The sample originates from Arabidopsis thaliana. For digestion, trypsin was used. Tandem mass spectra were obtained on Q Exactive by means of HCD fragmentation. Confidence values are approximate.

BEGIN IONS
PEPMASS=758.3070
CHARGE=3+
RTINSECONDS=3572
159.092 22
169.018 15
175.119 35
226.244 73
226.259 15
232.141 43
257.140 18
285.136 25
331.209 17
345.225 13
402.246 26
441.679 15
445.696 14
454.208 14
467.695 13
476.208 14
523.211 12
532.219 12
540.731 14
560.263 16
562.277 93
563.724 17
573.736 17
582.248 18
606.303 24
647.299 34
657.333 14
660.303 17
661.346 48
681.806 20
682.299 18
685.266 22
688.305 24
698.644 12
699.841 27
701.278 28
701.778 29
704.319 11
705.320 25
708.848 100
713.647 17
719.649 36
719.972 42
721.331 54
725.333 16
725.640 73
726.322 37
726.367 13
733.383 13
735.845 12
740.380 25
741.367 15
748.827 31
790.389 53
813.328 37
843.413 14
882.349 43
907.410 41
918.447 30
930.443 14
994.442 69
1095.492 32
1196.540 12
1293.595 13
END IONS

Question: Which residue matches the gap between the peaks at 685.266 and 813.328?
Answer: The observed gap, 128.062, agrees with the residue mass of glutamine (Q), 128.059.

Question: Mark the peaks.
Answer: [(175.119, "y1"), (345.225, "y3"), (606.303, "y5"), (721.331, "y6"), (907.410, "y7"), (454.208, "y7^2+"), (994.442, "y8"), (1095.492, "y9"), (1196.540, "y10"), (1293.595, "y11"), (647.299, "y11^2+"), (285.136, "b2"), (685.266, "b6"), (813.328, "b7"), (657.333, "y6-CH4SO"), (843.413, "y7-CH4SO"), (445.696, "y7-NH3^2+"), (930.443, "y8-CH4SO"), (681.806, "y12-H3PO4^2+"), (882.349, "b8-H3PO4"), (441.679, "b8-H3PO4^2+"), (540.731, "b10-H3PO4^2+"), (257.140, "a2"), (159.092, "Imm-W")]

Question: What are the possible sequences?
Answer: HFGDNNQS[Phospho]PTTSWDNM[Oxidation]GIR
Certainty: high

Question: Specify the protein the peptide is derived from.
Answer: Pumilio homolog 5 (APUM5, Q9LJX4), residues 137 to 155; number of other genes with the same peptide: 3.

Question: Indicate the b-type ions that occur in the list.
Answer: b2, b6 and b7.

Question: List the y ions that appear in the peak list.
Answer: y1, y3, y5, y6, y7, y8, y9, y10 and y11.

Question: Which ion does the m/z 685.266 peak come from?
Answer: The ion observed at m/z 685.266 is b6. It represents the first 6 residues (HFGDNN), charge 1+.